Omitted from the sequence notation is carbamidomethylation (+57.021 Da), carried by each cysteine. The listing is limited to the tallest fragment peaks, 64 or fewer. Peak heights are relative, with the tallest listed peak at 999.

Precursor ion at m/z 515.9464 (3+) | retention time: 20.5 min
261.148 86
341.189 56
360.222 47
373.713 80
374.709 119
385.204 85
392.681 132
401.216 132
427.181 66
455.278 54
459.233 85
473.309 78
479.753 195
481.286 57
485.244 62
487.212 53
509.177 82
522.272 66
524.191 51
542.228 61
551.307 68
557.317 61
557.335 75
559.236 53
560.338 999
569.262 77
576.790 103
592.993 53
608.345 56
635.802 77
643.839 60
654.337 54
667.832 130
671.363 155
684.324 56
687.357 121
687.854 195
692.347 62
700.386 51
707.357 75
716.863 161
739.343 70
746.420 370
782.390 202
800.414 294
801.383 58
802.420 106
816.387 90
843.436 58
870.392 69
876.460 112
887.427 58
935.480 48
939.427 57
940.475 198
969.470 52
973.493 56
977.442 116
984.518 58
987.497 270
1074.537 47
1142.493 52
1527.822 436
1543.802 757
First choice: IKEVSNEWSLVNK [confident, 99%]
Mods: none
Calculated monoisotopic mass: 1544.8199 Da
Mass error: -1.6 ppm
Share of listed intensity explained: 33%
Bonds covered: 7 of 12
Measured neutral mass: 1544.817 Da
Annotation: y3 360.222, y6^2+ 373.713, y4 473.309, b8-NH3^2+ 485.244, b5 557.335, y5 560.338, b6-NH3 654.337, b6 671.363, y12^2+ 716.863, y6 746.420, b7-H2O 782.390, b7 800.414, b8-NH3 969.470

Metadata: Sample: Nicotiana benthamiana. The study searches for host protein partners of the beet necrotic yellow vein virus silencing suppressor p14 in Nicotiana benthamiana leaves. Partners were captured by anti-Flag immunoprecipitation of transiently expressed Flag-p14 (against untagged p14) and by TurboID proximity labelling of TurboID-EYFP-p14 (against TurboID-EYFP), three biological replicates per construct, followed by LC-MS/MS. Agroinfiltrated leaves; biotin 200 µM for 6 h; RIPA lysis, desalting, streptavidin bead enrichment, on-bead trypsin digestion; nanoElute 2 with timsTOF Pro 2, DDA. Anti-Flag immunoprecipitation runs on Q Exactive Plus. Sample conditions: material: leaf; treatment: TurboID-EYFP-p14 (bait); extract: streptavidin enrichment of biotinylated proteins; dose: 200 µM biotin; time: 40 h post-infiltration plus 6 h biotin; method: timsTOF Pro 2, DDA. Cleaved with trypsin.